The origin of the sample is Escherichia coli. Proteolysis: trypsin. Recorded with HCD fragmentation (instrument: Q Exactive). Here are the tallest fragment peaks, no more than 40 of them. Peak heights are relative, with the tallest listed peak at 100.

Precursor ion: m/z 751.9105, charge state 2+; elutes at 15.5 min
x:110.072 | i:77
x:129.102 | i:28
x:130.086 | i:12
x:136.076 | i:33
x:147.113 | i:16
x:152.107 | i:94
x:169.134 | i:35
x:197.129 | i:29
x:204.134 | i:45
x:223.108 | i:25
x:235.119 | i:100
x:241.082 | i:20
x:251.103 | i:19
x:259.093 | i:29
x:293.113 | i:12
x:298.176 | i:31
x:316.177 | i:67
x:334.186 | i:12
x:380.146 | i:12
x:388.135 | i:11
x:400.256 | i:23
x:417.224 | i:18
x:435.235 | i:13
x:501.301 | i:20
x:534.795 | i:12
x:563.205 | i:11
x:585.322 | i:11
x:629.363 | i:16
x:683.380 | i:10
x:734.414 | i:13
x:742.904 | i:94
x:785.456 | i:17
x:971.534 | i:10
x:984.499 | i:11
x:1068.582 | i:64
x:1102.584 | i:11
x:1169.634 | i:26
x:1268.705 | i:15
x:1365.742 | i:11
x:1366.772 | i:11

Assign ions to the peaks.
110.07,imm H
129.10,y1-H2O
130.09,y1-NH3
147.11,y1
169.13,int PV-CO
197.13,int PV
204.13,y2
235.12,b2
298.18,int TK[+68.0262]
316.18,b3-H2O
334.19,b3
400.26,y3
417.22,b4-H2O
435.24,b4
501.30,y4
534.80,y9++
585.32,y10++
629.36,y5
683.38,y12++
742.90,prec-H2O++
785.46,y7
971.53,y8
984.50,b9-H2O
1068.58,y9
1169.63,y10
1268.71,y11
1365.74,y12

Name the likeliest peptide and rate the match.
{"HPVTPWGVQTK[+68.0262]GK": "99%"}

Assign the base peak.
m/z 235.119, ion b2, the first 2 residues (HP), charge 1+.

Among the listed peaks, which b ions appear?
b2, b3 and b4.

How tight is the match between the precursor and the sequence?
The deviation from the calculated m/z of 751.9094 is +1.5 ppm.